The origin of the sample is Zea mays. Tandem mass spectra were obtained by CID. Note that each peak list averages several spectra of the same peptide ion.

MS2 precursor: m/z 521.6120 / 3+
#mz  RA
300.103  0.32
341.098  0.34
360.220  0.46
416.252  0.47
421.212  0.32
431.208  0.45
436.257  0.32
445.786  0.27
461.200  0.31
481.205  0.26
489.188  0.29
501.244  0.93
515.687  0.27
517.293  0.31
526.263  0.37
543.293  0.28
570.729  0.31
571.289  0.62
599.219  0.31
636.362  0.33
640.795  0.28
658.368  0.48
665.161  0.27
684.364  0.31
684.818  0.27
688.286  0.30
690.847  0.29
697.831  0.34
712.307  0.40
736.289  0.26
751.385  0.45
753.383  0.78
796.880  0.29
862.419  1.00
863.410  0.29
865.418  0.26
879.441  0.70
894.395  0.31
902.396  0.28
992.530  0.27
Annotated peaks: [(360.220, "y3"), (543.293, "a5"), (571.289, "b5"), (636.362, "y5"), (684.364, "b6"), (751.385, "y6"), (862.419, "y7-NH3"), (863.410, "y7-NH3 isotope"), (879.441, "y7"), (992.530, "y8")]
ID: AIWEAIQDYLNVK, 90%
Elemental formula: C73H111N17O21
Bond coverage: 5 of 12